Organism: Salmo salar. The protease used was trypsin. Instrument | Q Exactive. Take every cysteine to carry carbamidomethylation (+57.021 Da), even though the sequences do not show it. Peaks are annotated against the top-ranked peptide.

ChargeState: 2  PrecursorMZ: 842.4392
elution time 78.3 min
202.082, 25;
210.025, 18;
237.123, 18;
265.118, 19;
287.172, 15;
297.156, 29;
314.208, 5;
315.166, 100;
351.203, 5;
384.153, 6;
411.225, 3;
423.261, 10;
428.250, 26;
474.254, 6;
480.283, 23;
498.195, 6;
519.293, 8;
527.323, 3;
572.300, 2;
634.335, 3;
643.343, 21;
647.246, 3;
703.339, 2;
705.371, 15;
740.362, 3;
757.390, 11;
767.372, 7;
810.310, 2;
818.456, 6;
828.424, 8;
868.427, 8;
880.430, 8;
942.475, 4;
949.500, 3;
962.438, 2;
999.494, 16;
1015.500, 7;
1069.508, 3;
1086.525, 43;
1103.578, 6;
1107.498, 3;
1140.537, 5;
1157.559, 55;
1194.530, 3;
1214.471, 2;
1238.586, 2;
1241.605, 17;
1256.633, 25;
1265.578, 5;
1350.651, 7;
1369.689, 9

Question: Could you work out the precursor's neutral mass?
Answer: Applying (m/z − 1.00728) × 2 yields 1682.864 Da.

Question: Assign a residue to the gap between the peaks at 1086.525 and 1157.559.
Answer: gap=71.034; residue=alanine (A); residue mass=71.037

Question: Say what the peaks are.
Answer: 202.082: b2, 287.172: a3, 297.156: b3-H2O, 314.208: int SLL, 315.166: b3, 384.153: int YGY, 411.225: b4-NH3, 423.261: y3, 428.250: b4, 480.283: y4, 498.195: int NYGY, 527.323: b5, 643.343: y5, 740.362: y6-NH3, 757.390: y6, 828.424: y7, 942.475: y8, 999.494: y9, 1069.508: y10-NH3, 1086.525: y10, 1140.537: y11-NH3, 1157.559: y11, 1256.633: y12

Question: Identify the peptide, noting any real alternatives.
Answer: NSLLVASGNANYGYLK
Posterior probability: 0.99